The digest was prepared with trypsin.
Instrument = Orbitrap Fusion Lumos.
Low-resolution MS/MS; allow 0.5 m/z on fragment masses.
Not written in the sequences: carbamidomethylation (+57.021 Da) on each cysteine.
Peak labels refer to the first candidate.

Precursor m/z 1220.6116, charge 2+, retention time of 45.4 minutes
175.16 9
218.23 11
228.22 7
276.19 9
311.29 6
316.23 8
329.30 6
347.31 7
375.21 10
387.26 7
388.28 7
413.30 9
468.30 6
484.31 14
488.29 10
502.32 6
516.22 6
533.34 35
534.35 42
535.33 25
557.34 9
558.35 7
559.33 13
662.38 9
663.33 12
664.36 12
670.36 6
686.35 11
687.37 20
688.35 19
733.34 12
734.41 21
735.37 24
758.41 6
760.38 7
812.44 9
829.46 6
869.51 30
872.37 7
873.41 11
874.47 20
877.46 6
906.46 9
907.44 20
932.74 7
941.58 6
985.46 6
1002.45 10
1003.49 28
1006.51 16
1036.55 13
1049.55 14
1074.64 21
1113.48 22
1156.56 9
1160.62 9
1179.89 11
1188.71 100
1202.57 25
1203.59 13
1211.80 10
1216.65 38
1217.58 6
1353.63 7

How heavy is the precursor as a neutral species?
The expression (m/z − 1.00728) × 2 evaluates to 2439.209 Da.

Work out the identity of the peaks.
[(1216.65, "y12"), (869.51, "y9"), (687.37, "b6"), (1006.51, "y10"), (484.31, "y4"), (559.33, "b5"), (375.21, "b3"), (1211.80, "precursor-H2O++"), (488.29, "b4"), (175.16, "y1"), (413.30, "y3"), (276.19, "y2"), (812.44, "y8 or b8-NH3"), (347.31, "a3"), (1353.63, "y13"), (228.22, "b2"), (1217.58, "y12 isotope"), (877.46, "y17++"), (758.41, "b7"), (829.46, "b8"), (670.36, "b6-NH3")]

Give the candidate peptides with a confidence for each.
VQM[Oxidation]LAQAAEEHPLHGGTGIAHTR (confidence 99%)

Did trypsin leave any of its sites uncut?
No missed cleavages.